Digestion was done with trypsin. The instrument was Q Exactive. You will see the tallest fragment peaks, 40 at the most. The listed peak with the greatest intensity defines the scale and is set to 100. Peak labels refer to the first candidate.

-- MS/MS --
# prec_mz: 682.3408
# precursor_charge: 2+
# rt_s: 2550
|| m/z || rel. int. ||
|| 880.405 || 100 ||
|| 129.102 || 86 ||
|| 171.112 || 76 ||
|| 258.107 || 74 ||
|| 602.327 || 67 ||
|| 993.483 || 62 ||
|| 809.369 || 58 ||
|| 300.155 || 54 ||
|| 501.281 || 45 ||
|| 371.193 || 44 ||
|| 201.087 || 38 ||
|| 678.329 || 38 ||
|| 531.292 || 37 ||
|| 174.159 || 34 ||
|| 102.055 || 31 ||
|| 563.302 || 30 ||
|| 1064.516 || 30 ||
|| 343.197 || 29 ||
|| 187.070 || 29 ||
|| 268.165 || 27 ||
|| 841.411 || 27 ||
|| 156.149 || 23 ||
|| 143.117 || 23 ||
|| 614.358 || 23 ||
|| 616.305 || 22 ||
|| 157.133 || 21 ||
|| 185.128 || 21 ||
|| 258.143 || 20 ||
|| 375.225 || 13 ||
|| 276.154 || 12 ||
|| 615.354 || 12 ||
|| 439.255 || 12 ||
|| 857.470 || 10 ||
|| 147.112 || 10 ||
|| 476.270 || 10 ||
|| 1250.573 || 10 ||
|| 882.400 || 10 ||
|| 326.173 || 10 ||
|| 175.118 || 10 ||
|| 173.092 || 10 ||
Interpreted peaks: 147.112: y1 +K | 276.154: y2 +E | 375.225: y3 +V | 476.270: y4 +T | 563.302: y5 +S | 678.329: y6 +D | 809.369: y7 +M | 880.405: y8 +A | 993.483: y9 +L | 1064.516: y10 +A | 171.112: b2 +LG | 300.155: b3 +E | 371.193: b4 +A | 129.102: y1-18 | 258.143: y2-18 | 143.117: a2 | 343.197: a4 | 157.133: int. AL-28 | 173.092: int. EA-28 | 185.128: int. AL | 187.070: int. GE | 201.087: int. EA | 258.107: int. GEA | 102.055: immonium E
Assignment: LGEALAMDSTVEK
Reliability: 99%
Competing matches: nothing close
Mods: none | Chemical formula: C57H98N14O22S | Precursor mass error: -2.2 ppm | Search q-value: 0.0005 | Neutral mass: 1362.667 Da | Order not shown by the fragments: L1-G2